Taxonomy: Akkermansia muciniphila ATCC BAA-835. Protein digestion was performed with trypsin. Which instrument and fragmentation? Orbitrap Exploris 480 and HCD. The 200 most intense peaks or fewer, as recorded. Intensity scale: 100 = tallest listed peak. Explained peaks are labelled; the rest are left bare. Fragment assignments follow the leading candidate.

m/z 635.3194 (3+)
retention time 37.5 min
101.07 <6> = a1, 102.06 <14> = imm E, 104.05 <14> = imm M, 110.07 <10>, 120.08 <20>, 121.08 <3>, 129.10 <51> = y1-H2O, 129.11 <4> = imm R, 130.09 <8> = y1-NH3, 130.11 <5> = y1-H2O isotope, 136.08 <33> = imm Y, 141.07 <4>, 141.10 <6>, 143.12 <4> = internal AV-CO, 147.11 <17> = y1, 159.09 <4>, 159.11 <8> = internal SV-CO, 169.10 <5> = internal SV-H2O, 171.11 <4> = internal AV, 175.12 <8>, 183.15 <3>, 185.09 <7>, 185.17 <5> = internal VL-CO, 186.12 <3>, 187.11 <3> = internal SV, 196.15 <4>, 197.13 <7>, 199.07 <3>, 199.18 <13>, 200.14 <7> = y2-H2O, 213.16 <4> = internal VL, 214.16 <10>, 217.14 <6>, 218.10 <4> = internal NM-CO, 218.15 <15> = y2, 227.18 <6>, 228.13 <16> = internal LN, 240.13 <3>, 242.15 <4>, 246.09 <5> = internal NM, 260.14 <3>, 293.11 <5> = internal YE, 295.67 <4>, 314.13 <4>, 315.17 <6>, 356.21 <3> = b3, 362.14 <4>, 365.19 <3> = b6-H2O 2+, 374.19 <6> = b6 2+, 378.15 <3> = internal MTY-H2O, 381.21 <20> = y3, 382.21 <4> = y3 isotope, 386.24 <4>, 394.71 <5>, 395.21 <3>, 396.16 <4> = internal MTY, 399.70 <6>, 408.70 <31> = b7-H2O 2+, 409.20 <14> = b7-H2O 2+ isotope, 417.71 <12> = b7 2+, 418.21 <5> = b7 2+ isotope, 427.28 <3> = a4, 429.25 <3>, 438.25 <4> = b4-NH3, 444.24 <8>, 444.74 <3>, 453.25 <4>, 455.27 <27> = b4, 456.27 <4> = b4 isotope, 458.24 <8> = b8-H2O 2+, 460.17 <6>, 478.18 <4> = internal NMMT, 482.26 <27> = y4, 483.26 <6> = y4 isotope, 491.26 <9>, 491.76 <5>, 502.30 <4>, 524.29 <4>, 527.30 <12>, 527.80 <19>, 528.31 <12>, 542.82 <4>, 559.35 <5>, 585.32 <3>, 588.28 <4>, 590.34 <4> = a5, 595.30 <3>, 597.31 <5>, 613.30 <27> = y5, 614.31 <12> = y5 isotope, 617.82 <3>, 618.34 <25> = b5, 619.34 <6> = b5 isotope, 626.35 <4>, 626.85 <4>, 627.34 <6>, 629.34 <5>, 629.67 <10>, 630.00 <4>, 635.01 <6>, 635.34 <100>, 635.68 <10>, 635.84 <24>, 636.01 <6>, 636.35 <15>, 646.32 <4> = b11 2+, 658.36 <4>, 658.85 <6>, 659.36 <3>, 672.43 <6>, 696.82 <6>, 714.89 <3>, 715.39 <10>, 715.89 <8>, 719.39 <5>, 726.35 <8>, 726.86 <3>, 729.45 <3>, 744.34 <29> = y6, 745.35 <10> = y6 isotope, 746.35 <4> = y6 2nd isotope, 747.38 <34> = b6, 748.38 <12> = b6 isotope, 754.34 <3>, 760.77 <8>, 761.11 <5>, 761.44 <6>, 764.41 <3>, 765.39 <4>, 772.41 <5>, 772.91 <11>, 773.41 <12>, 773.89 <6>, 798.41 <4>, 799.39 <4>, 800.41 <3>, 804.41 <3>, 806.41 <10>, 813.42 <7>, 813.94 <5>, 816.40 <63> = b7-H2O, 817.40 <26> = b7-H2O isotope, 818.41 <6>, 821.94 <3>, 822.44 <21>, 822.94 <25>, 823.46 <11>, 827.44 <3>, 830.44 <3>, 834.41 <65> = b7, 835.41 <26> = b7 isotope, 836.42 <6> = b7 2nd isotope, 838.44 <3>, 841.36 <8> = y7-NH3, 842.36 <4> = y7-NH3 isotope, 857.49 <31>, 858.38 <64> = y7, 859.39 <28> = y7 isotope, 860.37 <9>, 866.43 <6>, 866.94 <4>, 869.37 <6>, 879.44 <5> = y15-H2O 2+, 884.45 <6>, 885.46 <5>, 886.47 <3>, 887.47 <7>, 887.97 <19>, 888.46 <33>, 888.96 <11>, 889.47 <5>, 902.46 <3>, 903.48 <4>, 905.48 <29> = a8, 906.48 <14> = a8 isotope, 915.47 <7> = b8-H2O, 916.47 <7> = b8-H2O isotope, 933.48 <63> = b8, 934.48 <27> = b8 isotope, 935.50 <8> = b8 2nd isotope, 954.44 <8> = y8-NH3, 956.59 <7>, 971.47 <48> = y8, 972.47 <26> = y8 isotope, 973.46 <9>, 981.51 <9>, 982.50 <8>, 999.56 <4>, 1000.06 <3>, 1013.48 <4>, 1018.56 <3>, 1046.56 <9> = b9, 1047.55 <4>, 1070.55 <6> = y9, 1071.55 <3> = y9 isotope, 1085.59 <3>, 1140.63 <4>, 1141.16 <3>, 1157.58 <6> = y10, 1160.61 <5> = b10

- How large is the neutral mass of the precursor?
  A neutral mass of 1902.936 Da follows from (m/z − 1.00728) × 3.

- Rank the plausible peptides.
  QRAVYESVLNMMTYAK
Match confidence: 0.99